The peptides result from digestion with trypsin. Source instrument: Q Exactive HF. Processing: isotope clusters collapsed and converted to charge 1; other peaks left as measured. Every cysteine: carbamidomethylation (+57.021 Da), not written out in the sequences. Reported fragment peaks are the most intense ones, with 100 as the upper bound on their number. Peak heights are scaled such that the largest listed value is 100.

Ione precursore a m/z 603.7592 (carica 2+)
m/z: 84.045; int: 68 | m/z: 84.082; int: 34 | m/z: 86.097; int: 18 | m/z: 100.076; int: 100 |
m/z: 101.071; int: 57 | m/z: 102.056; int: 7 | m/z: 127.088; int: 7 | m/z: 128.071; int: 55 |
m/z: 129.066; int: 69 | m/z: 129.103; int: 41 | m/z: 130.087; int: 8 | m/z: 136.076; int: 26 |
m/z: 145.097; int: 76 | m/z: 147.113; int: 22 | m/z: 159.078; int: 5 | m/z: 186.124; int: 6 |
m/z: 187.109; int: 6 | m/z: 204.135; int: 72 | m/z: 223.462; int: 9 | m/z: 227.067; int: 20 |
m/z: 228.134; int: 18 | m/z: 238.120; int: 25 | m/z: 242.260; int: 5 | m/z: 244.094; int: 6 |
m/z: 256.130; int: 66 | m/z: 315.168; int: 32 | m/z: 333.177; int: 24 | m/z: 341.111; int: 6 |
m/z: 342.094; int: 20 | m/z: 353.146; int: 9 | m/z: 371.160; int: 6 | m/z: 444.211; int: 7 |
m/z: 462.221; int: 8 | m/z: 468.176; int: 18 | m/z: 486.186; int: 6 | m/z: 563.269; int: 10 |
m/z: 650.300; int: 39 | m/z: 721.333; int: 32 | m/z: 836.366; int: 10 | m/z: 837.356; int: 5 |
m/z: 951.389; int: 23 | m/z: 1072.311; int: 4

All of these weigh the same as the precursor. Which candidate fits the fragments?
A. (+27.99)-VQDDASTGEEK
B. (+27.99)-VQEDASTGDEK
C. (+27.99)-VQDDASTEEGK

C, i.e. (+27.99)-VQDDASTEEGK. Number of matched b and y ions: 11 for A, 4 for B and 13 for C.

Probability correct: 90%
What each peak is: 84.05 = E-18 immonium; 84.08 = K-17 immonium; 100.08 = a1; 101.07 = Q immonium; 102.06 = E immonium; 128.07 = b1; 129.10 = y1-18; 130.09 = y1-17; 147.11 = y1; 159.08 = AS internal; 186.12 = y2-18; 187.11 = y2-17; 204.14 = y2; 228.13 = a2; 238.12 = b2-18; 244.09 = QD internal; 256.13 = b2; 315.17 = y3-18; 333.18 = y3; 353.15 = b3-18; 371.16 = b3; 444.21 = y4-18; 462.22 = y4; 468.18 = b4-18; 486.19 = b4; 563.27 = y5; 650.30 = y6; 721.33 = y7; 836.37 = y8; 951.39 = y9